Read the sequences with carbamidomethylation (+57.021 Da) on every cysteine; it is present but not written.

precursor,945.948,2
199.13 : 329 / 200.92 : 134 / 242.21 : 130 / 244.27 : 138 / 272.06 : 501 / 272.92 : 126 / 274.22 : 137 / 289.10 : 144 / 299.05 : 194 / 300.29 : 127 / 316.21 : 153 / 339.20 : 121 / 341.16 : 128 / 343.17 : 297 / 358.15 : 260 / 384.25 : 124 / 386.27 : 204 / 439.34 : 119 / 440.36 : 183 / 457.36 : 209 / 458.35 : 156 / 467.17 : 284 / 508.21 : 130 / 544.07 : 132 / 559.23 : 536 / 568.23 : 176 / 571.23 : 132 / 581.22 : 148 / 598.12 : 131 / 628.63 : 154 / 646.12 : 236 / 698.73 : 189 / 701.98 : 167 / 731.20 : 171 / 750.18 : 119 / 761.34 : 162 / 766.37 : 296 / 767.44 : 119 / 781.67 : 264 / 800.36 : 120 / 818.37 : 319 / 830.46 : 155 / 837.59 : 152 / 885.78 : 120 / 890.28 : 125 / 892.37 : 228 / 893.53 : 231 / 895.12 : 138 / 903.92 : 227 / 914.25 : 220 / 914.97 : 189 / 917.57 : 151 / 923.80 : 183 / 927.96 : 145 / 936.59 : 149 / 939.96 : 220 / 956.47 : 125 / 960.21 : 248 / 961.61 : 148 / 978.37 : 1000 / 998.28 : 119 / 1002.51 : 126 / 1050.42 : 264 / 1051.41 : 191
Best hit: AGLGSVSLDLCSGDTGEPR (0.99)
Elemental formula: C76H127N23O31S; Bond coverage: 9 of 18; Protein match: eEF1A lysine and N-terminal methyltransferase (Mettl13, Q91YR5); Measured neutral mass: 1889.881 Da; Residues the ladder does not order: A1-L3, V6-D9, G13-D14, T15-E17, P18-R19
Fragment assignments:
b3+ 242.21
y2+ 272.06
b4+ 299.05
a5+ 358.15
b5+ 386.27
b6-H2O+ 467.17
y5+ 559.23
y7+ 731.20
b9+ 800.36
y8+ 818.37
y9+ 978.37

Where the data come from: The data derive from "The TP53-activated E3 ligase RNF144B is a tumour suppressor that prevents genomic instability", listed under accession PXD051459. The sample under study is from Mus musculus. Conditions of this sample: material: oncogene-expressing (E1A, HRas G12V) mouse embryonic fibroblasts; genotype: Rnf144b knockdown (shRNA); medium: DMEM with 10% FBS. The digest was prepared with trypsin. Tandem mass spectra were obtained on Orbitrap Eclipse by means of HCD fragmentation. Fragments were measured at unit resolution, so match them within 0.5 m/z.